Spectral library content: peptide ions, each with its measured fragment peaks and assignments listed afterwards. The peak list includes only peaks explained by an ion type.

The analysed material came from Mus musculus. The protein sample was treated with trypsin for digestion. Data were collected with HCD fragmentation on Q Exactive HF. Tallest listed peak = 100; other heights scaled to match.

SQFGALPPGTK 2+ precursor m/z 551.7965
120.081|88 <imm F>, 129.102|75 <y1-H2O>, 130.086|27 <y1-NH3>, 147.112|37 <y1>, 199.071|9 <b2-NH3>
216.097|57 <b2>, 276.133|16 <internal FGA>, 353.179|6 <internal PPGT>, 402.232|20 <y4>, 481.276|18 <y5-H2O>
499.285|100 <y5>, 612.368|7 <y6>, 740.422|25 <y8>, 887.499|9 <y9>
Certainty: 0.99

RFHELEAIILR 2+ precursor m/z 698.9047
120.081|37 <imm F>, 157.109|11 <y1-H2O>, 158.093|12 <y1-NH3>, 175.119|100 <y1>, 271.175|8 <y2-NH3>
288.202|6 <y2>, 442.221|28 <b7²⁺>, 570.272|5 <b4>, 585.409|16 <y5>, 690.391|53 <prec-NH3²⁺>
827.528|14 <y7>, 866.412|6 <b7-NH3>, 883.439|15 <b7>, 956.563|14 <y8>, 968.527|6 <a8>
996.513|28 <b8>, 1093.633|15 <y9>, 1109.604|17 <b9>, 1222.698|8 <b10>, 1240.719|13 <y10>
Certainty: 0.99